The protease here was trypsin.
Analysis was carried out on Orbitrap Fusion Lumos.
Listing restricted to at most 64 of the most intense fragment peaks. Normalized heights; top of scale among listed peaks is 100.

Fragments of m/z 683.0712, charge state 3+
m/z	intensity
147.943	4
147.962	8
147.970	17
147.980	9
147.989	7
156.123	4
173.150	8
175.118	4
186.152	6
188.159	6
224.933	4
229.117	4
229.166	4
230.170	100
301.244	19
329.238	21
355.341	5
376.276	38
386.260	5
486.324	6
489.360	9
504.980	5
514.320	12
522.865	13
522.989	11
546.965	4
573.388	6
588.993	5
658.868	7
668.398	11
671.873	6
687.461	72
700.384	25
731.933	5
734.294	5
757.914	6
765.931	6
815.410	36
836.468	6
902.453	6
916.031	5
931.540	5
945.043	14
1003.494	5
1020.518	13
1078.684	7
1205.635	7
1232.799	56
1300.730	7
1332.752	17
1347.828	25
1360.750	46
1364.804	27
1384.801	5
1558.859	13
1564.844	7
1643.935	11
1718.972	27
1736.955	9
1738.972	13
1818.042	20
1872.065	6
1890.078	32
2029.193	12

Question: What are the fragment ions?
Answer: intact tag 230.170, y4 687.461, y7 1232.799, b9 1360.750, y1 376.276, b6 815.410, y12 1718.972, y8 1347.828, b5 700.384, b1 329.238, a1 301.244, a9 1332.752, y5++ 522.865, b11 1558.859, b3 514.320, y11-H2O 1643.935, y2 489.360, y6++ 573.388, b9-H2O++ 671.873, b12++ 836.468, a3 486.324, y9++ 731.933, b8 1003.494, b2 386.260

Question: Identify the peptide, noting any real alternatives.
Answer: [TMT6plex]-VGQADDSTK[TMT6plex]PTIK[TMT6plex]
Confidence: firm

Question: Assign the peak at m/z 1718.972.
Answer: At m/z 1718.972: y12, corresponding to the last 12 residues (GQADDSTKPTIK), charge 1+.

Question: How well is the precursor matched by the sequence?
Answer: The m/z calculates to 683.0716, so the error is -0.6 ppm.

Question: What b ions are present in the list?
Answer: b1, b2, b3, b5, b6, b8, b9, b11 and b12.